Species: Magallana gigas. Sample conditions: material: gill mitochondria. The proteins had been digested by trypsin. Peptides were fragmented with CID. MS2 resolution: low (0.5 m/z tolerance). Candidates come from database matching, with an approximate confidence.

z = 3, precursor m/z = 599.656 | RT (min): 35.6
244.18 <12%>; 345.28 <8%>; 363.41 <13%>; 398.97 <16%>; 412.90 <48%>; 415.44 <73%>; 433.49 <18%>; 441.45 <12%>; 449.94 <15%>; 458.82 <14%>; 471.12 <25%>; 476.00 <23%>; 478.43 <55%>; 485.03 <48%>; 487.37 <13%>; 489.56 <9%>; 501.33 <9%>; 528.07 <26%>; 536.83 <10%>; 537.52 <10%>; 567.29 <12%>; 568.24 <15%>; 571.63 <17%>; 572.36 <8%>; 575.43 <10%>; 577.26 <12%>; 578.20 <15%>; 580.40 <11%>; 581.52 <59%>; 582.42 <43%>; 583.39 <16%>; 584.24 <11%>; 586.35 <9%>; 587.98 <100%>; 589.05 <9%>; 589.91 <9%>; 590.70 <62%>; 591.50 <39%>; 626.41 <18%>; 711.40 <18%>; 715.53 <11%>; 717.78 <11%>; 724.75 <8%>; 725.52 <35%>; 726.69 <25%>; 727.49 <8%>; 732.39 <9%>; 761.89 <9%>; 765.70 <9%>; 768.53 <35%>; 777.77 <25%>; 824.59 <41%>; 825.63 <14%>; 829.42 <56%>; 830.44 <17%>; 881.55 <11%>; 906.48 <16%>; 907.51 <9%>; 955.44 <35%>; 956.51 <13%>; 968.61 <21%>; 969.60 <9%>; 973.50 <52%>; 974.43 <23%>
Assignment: IDRLQVVGSPQDGSTPK
Match confidence: 99%
Formula: C76H129N23O27 | Calculated monoisotopic mass: 1795.9428 Da | Intensity explained: 43% | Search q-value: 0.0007 | Precursor neutral mass: 1795.946 Da | Residues whose order the peaks leave open: I1-Q5, Q11-S14, P16-K17
Matched peaks: 415.44 [y8^2+], 829.42 [y8], 973.50 [y10], 412.90 [b7^2+], 485.03 [b9^2+], 824.59 [b7], 768.53 [b15-H2O^2+], 725.52 [b6], 476.00 [b9-H2O^2+], 974.43 [y10 iso1], 968.61 [b9], 626.41 [b5], 830.44 [y8 iso1], 825.63 [b7 iso1], 458.82 [y9^2+], 487.37 [y10^2+], 363.41 [b6^2+], 244.18 [y2], 441.45 [b8^2+], 881.55 [b8], 536.83 [y11^2+], 732.39 [y7], 586.35 [y12^2+ or y6-H2O], 969.60 [b9 iso1], 345.28 [y3]